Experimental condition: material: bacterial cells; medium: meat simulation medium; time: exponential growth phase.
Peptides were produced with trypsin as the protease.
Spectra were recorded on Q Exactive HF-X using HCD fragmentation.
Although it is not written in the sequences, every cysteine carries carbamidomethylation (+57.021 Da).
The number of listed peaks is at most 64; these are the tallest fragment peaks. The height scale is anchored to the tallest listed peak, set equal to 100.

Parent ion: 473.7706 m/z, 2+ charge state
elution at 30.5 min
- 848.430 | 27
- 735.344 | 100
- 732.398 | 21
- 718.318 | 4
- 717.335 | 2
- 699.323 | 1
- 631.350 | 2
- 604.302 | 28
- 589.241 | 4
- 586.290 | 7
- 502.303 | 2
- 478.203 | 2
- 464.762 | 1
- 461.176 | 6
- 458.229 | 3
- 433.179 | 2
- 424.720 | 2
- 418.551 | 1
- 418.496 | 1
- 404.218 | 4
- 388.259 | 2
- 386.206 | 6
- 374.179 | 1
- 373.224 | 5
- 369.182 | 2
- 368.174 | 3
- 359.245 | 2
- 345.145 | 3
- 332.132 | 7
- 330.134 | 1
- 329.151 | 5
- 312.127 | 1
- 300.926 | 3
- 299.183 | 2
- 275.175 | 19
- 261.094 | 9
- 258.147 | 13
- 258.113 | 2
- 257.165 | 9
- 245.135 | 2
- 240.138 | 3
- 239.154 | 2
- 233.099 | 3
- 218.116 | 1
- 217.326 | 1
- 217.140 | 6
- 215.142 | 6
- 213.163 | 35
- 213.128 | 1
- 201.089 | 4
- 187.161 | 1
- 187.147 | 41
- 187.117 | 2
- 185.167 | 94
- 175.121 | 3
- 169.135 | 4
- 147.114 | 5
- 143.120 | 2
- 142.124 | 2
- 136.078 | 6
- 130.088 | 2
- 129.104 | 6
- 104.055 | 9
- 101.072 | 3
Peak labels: 147.11 -> y1 | 275.18 -> y2 | 388.26 -> y3 | 502.30 -> y4 | 631.35 -> y5 | 732.40 -> y6 | 215.14 -> b2 | 129.10 -> y1-H2O | 130.09 -> y1-NH3 | 257.17 -> y2-H2O | 258.15 -> y2-NH3 | 187.15 -> a2 | 464.76 -> precursor-H2O++ | 345.15 -> internal TEN | 458.23 -> internal ITEN | 101.07 -> imm(Q)
Putative IDs:
- TITENLQK | 0.99
Mods: none | Formula: C40H71N11O15 | Calculated mass: 945.5131 Da | Precursor error: +14.3 ppm | Matched intensity: 24% | Bond coverage: 6 of 7 | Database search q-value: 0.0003 | Protein: YhgE/Pip domain-containing protein (RAK27_01965, A0AAW9K0X0) | Order not fixed by the main ion series: T1-I2
Likely co-fragmented peptide: VLMEAEQK/2 at m/z 474.25, with 213.16 -> b2 | 404.22 -> y3 | 604.30 -> y5 | 735.34 -> y6 | 848.43 -> y7